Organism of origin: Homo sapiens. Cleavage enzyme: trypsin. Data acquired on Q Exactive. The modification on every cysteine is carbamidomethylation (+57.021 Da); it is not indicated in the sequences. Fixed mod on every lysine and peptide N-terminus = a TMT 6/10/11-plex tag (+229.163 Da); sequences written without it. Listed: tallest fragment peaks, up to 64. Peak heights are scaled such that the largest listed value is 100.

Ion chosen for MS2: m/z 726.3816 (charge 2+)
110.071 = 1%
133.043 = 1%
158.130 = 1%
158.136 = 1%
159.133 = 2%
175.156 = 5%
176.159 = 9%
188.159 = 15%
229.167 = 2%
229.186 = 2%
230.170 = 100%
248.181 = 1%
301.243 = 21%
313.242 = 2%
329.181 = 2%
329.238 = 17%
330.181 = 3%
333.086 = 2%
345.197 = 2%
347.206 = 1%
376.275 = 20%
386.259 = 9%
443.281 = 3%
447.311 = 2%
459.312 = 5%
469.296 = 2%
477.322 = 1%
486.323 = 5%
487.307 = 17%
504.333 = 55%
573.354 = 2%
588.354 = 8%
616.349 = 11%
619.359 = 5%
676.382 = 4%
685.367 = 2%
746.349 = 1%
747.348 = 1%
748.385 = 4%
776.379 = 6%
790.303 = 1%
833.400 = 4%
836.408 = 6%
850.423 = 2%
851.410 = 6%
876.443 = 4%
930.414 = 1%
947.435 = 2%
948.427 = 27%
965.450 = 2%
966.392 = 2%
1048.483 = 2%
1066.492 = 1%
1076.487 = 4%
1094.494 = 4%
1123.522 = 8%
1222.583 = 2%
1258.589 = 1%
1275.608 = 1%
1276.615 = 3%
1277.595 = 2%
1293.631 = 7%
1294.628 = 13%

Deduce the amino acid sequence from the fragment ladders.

The 2+ precursor ion, m/z 726.3816, has neutral mass 1450.749 Da.

y ladder, starting at 19.018 for water plus a proton, read from the C-terminus:
y1 376.275: +357.257 = K(+229.16)
y2 504.333: +128.058 = Q
y3 619.359: +115.026 = maybe D
y4 676.382: +57.023 = G
y5 836.408: +160.026 = C(+57.02)
y6 965.450: +129.042 = E
y7 1066.492: +101.042 = T
y8 1123.522: +57.030 = G
From the last y ion to the whole peptide (MH+): 328.23 = V with the terminal +229.16

b series, N-terminal end first, starting from the mass of a proton (1.007):
b1 329.238: +328.231 = V with the terminal +229.16
b2 386.259: +57.021 = G
b3 487.307: +101.048 = T
b4 616.349: +129.042 = E
b5 776.379: +160.030 = C(+57.02)
b6 833.400: +57.021 = G
b7 948.427: +115.027 = maybe D
b8 1076.487: +128.060 = Q
From the last b ion to the whole peptide (MH+, less water): 357.26 = K(+229.16)

The steps fix VGTECG[115.027]QK, where a mass stands for residues that they leave open.

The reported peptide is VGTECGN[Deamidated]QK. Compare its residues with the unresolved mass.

Gap 115.027 -> N[Deamidated] (115.027)
Peptide mass: 1450.749 Da (calculated).

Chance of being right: 0.99
Peak assignments:
133.043 → C(cam) immonium
230.170 → tag ion
301.243 → a1
329.238 → b1
330.181 → y4-NH3²⁺
333.086 → int(CGN[Deamidated])
376.275 → y1
386.259 → b2
459.312 → a3
469.296 → b3-H2O
486.323 → y2-H2O
487.307 → b3
504.333 → y2
588.354 → a4
616.349 → b4
619.359 → y3
676.382 → y4
748.385 → a5
776.379 → b5
833.400 → b6
836.408 → y5
930.414 → b7-H2O
947.435 → y6-H2O
948.427 → b7
965.450 → y6
1048.483 → y7-H2O
1066.492 → y7
1076.487 → b8
1123.522 → y8